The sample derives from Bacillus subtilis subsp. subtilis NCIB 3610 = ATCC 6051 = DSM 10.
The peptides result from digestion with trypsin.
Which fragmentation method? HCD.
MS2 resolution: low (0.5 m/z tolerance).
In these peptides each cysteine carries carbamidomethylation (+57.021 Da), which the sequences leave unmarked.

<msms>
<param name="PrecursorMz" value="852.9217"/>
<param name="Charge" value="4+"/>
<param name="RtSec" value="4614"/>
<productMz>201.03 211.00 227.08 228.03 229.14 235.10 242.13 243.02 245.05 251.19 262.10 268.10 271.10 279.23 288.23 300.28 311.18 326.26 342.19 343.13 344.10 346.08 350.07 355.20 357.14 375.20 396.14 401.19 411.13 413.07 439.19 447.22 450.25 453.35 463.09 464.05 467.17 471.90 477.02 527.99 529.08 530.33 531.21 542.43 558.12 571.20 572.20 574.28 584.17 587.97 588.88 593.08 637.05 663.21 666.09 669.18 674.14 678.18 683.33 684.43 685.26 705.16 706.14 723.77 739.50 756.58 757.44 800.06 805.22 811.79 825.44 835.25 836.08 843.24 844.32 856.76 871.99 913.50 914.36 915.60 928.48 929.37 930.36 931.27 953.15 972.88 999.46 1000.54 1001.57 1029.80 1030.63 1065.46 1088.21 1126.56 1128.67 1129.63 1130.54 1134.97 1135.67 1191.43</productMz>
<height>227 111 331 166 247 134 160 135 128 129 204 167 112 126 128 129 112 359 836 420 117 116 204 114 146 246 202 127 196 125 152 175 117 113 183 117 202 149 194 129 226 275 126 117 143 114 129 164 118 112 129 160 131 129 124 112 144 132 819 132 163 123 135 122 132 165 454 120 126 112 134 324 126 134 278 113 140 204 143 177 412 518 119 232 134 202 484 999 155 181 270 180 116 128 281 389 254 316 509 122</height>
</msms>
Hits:
#1 DILNDIDDILPLDLFSTETFKDELADANDK, 0.90
Modified residues: none; Formula: C150H234N34O56; Error: +2.0 ppm; Explained intensity: 13%; Backbone bonds with an ion: 6 of 29; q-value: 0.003; Protein's organism: Bacillus subtilis
Peak identities: y2 at 262.10, y4 at 447.22, y20 2+ at 1134.97, y20 3+ at 757.44, b2 at 229.14, b3 at 342.19, b5 at 571.20, a2 at 201.03